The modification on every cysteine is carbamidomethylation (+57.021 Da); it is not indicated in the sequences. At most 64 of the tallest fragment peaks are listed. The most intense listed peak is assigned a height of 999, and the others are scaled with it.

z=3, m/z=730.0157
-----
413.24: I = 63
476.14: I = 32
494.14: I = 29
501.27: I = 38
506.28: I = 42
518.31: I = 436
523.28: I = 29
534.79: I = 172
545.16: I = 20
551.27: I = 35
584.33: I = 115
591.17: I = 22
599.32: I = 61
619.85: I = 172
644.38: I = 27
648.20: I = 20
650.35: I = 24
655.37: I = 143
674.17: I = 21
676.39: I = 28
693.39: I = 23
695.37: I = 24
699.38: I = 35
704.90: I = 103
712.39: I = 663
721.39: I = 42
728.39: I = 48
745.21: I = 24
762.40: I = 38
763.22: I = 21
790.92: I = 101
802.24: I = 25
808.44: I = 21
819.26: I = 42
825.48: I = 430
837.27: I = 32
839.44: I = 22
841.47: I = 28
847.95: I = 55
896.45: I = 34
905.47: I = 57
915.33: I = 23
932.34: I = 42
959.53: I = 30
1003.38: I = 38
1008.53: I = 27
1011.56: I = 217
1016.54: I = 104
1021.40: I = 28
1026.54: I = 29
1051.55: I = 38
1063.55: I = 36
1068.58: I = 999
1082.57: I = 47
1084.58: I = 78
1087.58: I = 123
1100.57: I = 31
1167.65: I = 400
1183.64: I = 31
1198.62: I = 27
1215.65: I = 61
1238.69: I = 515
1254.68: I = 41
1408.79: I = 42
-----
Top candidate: AGSM(diox)DNGDGIAVGWLGHPVFR - 0.85
Modifications: dioxidation on M4
Calculated mass: 2187.0167 Da
Precursor error: +3.9 ppm
Intensity explained: 79%
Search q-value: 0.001
Protein match: Photosystem II CP47 reaction center protein (psbB, P56777)
Order not shown by the fragments: A1-M4, G7-D8, P18-R21
Peak labels: 413.24 [y7 2+]; 476.14 [b5-H2O]; 506.28 [y8 2+]; 518.31 [y4]; 534.79 [y9 2+]; 584.33 [y10 2+]; 619.85 [y11 2+]; 648.20 [b7-NH3]; 655.37 [y5]; 676.39 [y12 2+]; 704.90 [y13 2+]; 712.39 [y6]; 763.22 [b8-NH3]; 790.92 [y15 2+]; 808.44 [y7-NH3]; 819.26 [b9-H2O]; 825.48 [y7]; 837.27 [b9]; 847.95 [y16 2+]; 896.45 [y17-H2O 2+]; 905.47 [y17 2+]; 1003.38 [b11-H2O]; 1011.56 [y8]; 1021.40 [b11]; 1051.55 [y9-NH3]; 1068.58 [y9]; 1167.65 [y10]; 1238.69 [y11]; 1408.79 [y13]

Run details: Sample organism: Arabidopsis thaliana. Experimental condition: strain: Col-0; time: 2.5 weeks growth; medium: soil, 16 hour photoperiod. Protease used: trypsin. Instrument = Q Exactive.